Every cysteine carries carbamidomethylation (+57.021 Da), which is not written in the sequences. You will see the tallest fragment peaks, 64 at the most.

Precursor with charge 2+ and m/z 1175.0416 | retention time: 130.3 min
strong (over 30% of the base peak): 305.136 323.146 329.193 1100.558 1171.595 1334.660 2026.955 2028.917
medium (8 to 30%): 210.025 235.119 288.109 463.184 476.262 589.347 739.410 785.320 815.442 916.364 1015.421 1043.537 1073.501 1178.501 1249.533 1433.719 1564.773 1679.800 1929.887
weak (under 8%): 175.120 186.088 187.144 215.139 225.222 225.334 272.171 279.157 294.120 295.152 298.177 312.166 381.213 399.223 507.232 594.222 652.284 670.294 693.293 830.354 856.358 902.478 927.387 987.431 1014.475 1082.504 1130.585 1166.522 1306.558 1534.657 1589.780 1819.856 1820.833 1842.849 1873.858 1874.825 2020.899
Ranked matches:
1. GQHPSYDMVYAGPMPEIFPGR (prob. 0.99)
Elemental formula: C106H153N27O30S2
Monoisotopic mass: 2348.0718 Da
Precursor error: -1.3 ppm
Intensity explained: 82%
Bond coverage: 16 of 20
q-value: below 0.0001
From protein: Uncharacterized protein (LtaPh_2409100, A0A640KI98)
Location: 765-785
Species: Leishmania tarentolae
Observed mass: 2348.069 Da
Residues the ladder does not order: G1-Q2, P13-M14, P15-E16, P19-G20
Peak annotations: 175.12 y1, 186.09 b2, 235.12 internal-HP, 295.15 a3, 305.14 b3-H2O, 312.17 y3-NH3, 323.15 b3, 329.19 y3, 463.18 internal-PSYD, 476.26 y4, 507.23 b5, 589.35 y5, 594.22 internal-PSYDM, 652.28 b6-H2O, 670.29 b6, 693.29 internal-PSYDMV, 785.32 b7, 815.44 y7, 916.36 b8, 987.43 a9, 1015.42 b9, 1043.54 y9, 1073.50 y19-H2O++, 1082.50 y19++, 1100.56 y10, 1166.52 p-NH3++, 1171.60 y11, 1178.50 b10, 1249.53 b11, 1306.56 b12, 1334.66 y12, 1433.72 y13, 1534.66 b14, 1564.77 y14, 1679.80 y15, 1842.85 y16, 1929.89 y17, 2020.90 b18, 2026.96 y18

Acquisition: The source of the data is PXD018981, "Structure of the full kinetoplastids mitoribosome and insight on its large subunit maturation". Species listed for the study: Leishmania tarentolae and Trypanosoma cruzi cruzi. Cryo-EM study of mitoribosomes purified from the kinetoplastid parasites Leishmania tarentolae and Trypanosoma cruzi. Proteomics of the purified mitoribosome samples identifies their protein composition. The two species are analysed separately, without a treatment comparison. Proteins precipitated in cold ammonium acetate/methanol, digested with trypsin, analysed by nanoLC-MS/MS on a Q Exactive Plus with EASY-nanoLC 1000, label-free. Proteins were cut into peptides with trypsin. Fragmented by HCD.